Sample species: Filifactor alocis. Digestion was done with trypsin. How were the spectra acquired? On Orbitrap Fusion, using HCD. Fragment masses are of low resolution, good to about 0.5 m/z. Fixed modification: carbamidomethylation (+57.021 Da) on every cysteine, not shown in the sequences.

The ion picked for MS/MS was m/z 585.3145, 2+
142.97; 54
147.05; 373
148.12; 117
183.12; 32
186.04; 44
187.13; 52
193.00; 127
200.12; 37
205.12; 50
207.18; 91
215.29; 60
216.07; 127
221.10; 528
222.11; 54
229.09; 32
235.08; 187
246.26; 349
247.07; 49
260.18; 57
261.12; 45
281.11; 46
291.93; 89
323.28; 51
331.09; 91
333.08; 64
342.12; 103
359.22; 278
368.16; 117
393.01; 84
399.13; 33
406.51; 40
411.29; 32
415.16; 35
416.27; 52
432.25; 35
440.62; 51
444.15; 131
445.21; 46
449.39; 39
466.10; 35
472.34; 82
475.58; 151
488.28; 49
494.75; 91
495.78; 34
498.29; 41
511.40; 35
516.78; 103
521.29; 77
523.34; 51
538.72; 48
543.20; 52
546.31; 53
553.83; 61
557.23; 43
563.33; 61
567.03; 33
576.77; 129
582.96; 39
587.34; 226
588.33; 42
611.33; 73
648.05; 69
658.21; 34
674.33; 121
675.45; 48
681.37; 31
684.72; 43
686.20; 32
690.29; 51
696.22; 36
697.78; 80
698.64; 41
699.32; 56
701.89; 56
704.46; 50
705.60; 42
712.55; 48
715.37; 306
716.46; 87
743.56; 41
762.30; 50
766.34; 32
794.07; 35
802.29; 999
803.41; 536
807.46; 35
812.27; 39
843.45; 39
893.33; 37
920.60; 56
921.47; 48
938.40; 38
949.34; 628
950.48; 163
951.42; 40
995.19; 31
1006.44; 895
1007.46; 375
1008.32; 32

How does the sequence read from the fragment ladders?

Precursor m/z 585.3145, charge 2+, neutral mass 1168.614 Da.

y series, read from the C-terminus, beginning at water plus a proton (19.018):
y1 147.05: +128.03 = K/Q
y2 246.26: +99.21 = V
y3 359.22: +112.96 = L/I
y4 472.34: +113.12 = L/I
y5 587.34: +115.00 = D
y6 715.37: +128.03 = K/Q
y7 802.29: +86.92 = S
y8 949.34: +147.05 = F
y9 1006.44: +57.10 = G
Step from the last y ion to MH+: 163.18 = Y

Starting from a proton (1.007), the b series reads from the N-terminus:
b2 221.10: +220.09 = tentatively G + Y, order unknown
b3 368.16: +147.06 = F

The matched peptide is YGFSQDIIVK, calculated mass 1168.613 Da. Caveat: nothing in these steps tells L from I or K from Q.

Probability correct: 99%
Fragment matches: 147.05: y1+, 246.26: y2+, 359.22: y3+, 472.34: y4+, 587.34: y5+, 715.37: y6+, 802.29: y7+, 949.34: y8+, 475.58: y8++, 1006.44: y9+, 221.10: b2+, 368.16: b3+, 229.09: y2-NH3+, 342.12: y3-NH3+, 494.75: y9-H2O++, 193.00: a2+, 588.33: y5+ isotope, 716.46: y6+ isotope, 803.41: y7+ isotope, 950.48: y8+ isotope, 1007.46: y9+ isotope